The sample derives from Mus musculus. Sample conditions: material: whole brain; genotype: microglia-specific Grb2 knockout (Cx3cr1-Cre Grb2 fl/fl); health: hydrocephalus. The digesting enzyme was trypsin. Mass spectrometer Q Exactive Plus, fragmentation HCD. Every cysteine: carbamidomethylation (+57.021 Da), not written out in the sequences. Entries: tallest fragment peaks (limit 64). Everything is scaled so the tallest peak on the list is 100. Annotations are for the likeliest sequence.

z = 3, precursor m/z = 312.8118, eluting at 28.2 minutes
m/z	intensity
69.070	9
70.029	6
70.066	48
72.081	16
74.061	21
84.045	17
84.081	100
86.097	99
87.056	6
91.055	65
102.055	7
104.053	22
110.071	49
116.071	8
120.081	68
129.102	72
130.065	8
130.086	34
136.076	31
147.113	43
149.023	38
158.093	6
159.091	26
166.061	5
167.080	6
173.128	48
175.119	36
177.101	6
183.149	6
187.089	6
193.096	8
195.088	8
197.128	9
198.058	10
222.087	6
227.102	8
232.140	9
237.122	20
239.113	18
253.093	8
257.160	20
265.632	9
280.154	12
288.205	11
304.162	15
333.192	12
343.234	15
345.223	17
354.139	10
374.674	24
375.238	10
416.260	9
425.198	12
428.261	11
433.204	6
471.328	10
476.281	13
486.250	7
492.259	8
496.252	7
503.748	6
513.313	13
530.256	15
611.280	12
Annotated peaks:
147.113	y1
74.061	y1(2+)
333.192	y2
496.252	y3
611.280	y4
374.674	y5(2+)
425.198	y6(2+)
129.102	y1-H2O
130.086	y1-NH3
354.139	internal THD
84.081	K-NH3 immonium
110.071	H immonium
136.076	Y immonium
159.091	W immonium
Candidate: STHDYWK
Est. probability: 0.99
Modified residues: none
Molecular formula: C43H57N11O13
Calculated mass: 935.4137 Da
Precursor mass error: -0.2 ppm
Share of listed intensity explained: 35%
Cleavages seen: 6 of 6
Protein: Inorganic pyrophosphatase (Ppa1, Q9D819)
Protein positions: 222-228
Measured neutral mass: 935.414 Da
Stretches of unproven order: none